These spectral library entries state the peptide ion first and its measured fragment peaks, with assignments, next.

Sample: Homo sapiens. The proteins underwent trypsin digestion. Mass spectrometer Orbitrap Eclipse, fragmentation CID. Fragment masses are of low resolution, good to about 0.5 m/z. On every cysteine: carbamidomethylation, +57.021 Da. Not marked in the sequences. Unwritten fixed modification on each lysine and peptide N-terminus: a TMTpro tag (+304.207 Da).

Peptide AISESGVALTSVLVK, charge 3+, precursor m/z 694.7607
450.34	39	?
451.30	548	y1
452.32	62	y1 M+1
474.85	35	b7^2
489.37	19	b2
510.36	133	b8^2
531.16	24	?
532.38	36	?
549.36	28	?
550.41	426	y2
551.47	67	y2 M+1
564.23	22	?
566.90	200	b9^2
608.48	32	?
617.42	206	y9^2 or b10^2
642.93	183	?
644.19	21	?
645.43	55	y3-18
652.00	122	b11-18^2
662.56	28	?
663.45	286	y3
664.47	48	y3 M+1
676.60	24	?
677.51	22	?
679.99	28	?
682.57	25	?
700.78	19	?
701.54	327	b12-18^2
702.48	21	?
705.37	20	b4
710.57	138	b12^2
758.02	30	b13-18^2
762.57	40	y4
767.08	928	b13^2
768.17	51	?
816.58	999	b14^2
817.60	82	?
849.60	32	?
948.58	22	b7
1019.57	19	b8
ID confidence: 99%

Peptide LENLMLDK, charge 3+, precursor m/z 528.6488
340.34	131	y3^2
363.88	101	?
373.55	119	?
387.95	221	b4^2
405.73	98	y4^2
406.44	23	?
419.53	48	?
420.24	26	?
429.74	87	?
430.38	27	?
447.14	28	?
451.36	242	y1
452.54	65	y1 M+1
453.25	495	b5^2
453.86	183	?
471.55	27	?
509.96	999	b6^2
511.31	30	?
516.76	44	?
519.51	26	?
548.35	32	y2-18
565.55	61	?
566.35	701	y2
567.40	226	?
661.41	87	b3
678.56	25	?
679.43	314	y3
680.41	66	y3 M+1
690.42	39	?
691.41	30	?
726.35	54	?
745.43	94	?
746.42	68	?
774.47	275	b4
775.46	66	b4 M+1
837.48	27	?
838.47	26	?
858.52	79	?
905.49	197	b5
906.50	58	?
ID confidence: 99%